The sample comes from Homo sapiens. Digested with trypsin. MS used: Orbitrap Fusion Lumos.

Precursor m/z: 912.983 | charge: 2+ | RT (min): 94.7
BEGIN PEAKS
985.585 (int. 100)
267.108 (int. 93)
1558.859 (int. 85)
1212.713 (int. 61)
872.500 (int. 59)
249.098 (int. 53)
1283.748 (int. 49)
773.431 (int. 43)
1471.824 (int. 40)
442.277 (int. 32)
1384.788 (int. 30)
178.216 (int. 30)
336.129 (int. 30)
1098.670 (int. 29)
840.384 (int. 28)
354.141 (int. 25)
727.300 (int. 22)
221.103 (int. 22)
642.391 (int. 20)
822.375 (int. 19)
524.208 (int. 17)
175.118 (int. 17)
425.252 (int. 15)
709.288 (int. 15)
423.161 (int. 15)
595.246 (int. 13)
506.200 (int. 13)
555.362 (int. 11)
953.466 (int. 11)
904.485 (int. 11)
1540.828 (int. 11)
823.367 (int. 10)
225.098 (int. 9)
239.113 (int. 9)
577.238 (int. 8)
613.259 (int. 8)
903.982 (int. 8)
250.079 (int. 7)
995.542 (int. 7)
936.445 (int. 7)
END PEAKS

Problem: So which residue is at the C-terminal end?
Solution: R = arginine.

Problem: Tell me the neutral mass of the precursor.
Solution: Subtract 1.00728 from the m/z and multiply the result by 2: 1823.951 Da.

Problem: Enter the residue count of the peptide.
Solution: Its length is 17 residues.

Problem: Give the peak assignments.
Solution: 175.12 y1+ | 225.10 int. HS | 239.11 a2+ | 249.10 b2-H2O+ | 267.11 b2+ | 336.13 b3-H2O+ | 354.14 b3+ | 423.16 b4-H2O+ | 425.25 y4-NH3+ | 442.28 y4+ | 524.21 b5-H2O+ | 555.36 y5+ | 595.25 b6-H2O+ | 613.26 b6+ | 642.39 y6+ | 709.29 b7-H2O+ | 727.30 b7+ | 773.43 y7+ | 822.38 b8-H2O+ | 840.38 b8+ | 872.50 y8+ | 903.98 p-H2O++ | 904.49 p-H2O++ isotope | 936.45 b9-NH3+ | 953.47 b9+ | 985.59 y9+ | 1098.67 y10+ | 1212.71 y11+ | 1283.75 y12+ | 1384.79 y13+ | 1471.82 y14+ | 1558.86 y15+

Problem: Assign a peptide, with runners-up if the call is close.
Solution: EHSSTANIIVMSLPVAR (99%)

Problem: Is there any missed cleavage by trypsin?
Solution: None present.

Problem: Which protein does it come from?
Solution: Solute carrier family 12 member 2 (SLC12A2, P55011), residues 1158 to 1174.

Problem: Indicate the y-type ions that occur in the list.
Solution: y1, y4, y5, y6, y7, y8, y9, y10, y11, y12, y13, y14 and y15.